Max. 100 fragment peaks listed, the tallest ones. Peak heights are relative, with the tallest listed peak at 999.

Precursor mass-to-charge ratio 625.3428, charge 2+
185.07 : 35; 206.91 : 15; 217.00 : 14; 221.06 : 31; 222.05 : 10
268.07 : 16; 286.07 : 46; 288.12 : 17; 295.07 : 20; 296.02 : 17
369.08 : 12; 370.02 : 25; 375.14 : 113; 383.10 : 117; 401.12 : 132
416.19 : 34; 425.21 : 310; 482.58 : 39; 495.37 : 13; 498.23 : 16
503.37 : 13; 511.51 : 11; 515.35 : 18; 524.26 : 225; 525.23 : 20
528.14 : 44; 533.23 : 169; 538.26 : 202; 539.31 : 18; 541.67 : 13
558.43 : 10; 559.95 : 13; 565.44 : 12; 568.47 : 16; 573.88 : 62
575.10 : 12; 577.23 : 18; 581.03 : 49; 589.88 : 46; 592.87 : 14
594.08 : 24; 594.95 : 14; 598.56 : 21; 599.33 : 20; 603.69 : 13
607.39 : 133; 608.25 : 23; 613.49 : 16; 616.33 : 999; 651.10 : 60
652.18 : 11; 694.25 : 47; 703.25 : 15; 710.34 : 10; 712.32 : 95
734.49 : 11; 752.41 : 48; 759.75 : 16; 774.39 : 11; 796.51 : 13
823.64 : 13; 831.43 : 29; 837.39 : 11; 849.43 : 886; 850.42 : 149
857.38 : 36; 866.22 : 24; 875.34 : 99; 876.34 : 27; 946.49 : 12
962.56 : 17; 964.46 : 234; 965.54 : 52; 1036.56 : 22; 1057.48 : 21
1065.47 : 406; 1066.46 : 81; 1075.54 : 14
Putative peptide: ALTDPTLYSIR, probability 99%
Mods: none
Calculated monoisotopic mass: 1248.6714 Da
Error: -0.3 ppm
Cleavages seen: 7 of 10
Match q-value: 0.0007
Order not fixed by the main ion series: T6-L7, S9-R11
Fragment annotation: {"y3": 375.14, "y4": 538.26, "y6": 752.41, "y7": 849.43, "y7 2+": 425.21, "y8": 964.46, "y9": 1065.47, "y9 2+": 533.23, "y10 2+": 589.88, "b2": 185.07, "b3": 286.07, "b4": 401.12, "b7": 712.32, "b8": 875.34, "y7-H2O": 831.43, "y7-H2O 2+": 416.19, "y9-H2O 2+": 524.26, "b4-H2O": 383.10, "b7-H2O": 694.25, "b8-H2O": 857.38, "b10-H2O": 1057.48, "p-H2O 2+": 616.33, "y4 13C": 539.31, "y7 13C": 850.42, "b8 13C": 876.34, "y8 13C": 965.54, "y9 13C": 1066.46}

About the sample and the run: The sample was digested using trypsin. For these measurements the instrument was LTQ Orbitrap Velos and fragmentation was done by CID. Fragments were measured at unit resolution, so match them within 0.5 m/z.